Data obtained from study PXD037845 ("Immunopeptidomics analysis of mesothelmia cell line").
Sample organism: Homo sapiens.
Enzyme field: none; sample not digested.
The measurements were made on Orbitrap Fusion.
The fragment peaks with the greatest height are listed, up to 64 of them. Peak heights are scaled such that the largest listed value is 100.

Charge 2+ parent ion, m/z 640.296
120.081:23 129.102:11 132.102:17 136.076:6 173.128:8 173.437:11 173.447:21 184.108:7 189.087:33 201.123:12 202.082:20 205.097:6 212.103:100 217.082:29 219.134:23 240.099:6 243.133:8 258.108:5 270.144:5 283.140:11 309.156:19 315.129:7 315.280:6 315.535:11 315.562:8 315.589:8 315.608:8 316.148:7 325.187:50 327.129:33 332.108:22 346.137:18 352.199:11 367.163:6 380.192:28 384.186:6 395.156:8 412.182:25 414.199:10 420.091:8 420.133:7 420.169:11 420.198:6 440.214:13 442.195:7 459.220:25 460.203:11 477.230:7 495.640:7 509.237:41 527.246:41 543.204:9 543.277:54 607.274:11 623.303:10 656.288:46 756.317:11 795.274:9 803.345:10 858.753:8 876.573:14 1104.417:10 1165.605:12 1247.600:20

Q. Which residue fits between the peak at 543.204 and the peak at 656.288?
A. Between the peaks lies a gap of 113.084, matching leucine or isoleucine (L/I), for which the residue mass is 113.084.

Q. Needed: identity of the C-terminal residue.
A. That is leucine or isoleucine (L/I).

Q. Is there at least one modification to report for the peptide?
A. None.

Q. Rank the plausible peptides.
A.
* SEDPNLFGSNSL (0.99)

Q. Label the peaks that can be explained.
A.
m/z 132.102: y1
m/z 219.134: y2
m/z 477.230: y5
m/z 217.082: b2
m/z 332.108: b3
m/z 543.204: b5
m/z 656.288: b6
m/z 201.123: y2-H2O
m/z 316.148: y3-NH3
m/z 459.220: y5-H2O
m/z 460.203: y5-NH3
m/z 607.274: y6-NH3
m/z 189.087: a2
m/z 325.187: int PNL
m/z 327.129: int DPN
m/z 346.137: int GSNS
m/z 440.214: int DPNL
m/z 120.081: F immonium